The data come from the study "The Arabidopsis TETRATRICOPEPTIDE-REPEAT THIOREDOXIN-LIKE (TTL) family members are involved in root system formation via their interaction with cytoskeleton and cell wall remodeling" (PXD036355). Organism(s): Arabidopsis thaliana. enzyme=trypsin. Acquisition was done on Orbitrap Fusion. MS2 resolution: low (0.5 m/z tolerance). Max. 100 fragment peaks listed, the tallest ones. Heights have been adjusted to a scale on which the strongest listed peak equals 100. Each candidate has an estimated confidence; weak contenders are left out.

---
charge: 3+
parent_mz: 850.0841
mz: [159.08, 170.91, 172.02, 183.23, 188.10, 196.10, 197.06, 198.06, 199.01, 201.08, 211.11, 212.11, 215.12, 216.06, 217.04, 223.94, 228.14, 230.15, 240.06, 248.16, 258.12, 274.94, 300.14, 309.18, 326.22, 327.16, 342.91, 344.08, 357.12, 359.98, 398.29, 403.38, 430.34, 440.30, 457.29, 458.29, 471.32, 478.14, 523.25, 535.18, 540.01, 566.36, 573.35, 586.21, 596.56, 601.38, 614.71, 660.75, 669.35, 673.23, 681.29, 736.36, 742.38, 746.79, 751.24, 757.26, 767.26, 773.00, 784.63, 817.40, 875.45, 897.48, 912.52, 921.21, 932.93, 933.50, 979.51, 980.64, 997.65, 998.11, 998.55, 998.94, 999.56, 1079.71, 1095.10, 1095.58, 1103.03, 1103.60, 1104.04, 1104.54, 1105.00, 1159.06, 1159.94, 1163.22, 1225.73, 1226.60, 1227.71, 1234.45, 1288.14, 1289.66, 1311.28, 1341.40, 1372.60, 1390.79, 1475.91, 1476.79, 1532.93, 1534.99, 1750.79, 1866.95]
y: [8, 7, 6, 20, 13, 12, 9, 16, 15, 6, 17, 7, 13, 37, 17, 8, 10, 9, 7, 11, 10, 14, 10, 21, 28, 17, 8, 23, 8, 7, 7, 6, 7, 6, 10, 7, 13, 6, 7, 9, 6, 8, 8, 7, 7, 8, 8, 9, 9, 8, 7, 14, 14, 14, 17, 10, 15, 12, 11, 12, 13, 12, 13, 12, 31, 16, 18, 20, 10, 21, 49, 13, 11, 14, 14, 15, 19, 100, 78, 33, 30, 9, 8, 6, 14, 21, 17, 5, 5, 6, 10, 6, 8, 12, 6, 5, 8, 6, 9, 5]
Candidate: NTQPIMNTN[+0.9840]GSYFVYSKLN[+0.9840]VQK
P(correct): 0.75
Could also be: NTQPIMNTN[+0.9840]GSYFVYSKLNVQ[+0.9840]K (0.10)
Neutral mass: 2547.230 Da
Assignments for the first candidate: b2 (216.06), y16^2 (932.93), b3-18 (326.22), b3 (344.08), y10 (1226.60), y17^2 (998.11), y8 (980.64), y19^2 (1103.03), y10 iso1 (1227.71), b2-18 (198.06), y13^2 (767.26), y9 (1079.71), y2 (274.94), y15^2 (875.45), a2 (188.10), y7 (817.40), y2-17 (258.12), y11-17 (1372.60), y3-17 (357.12)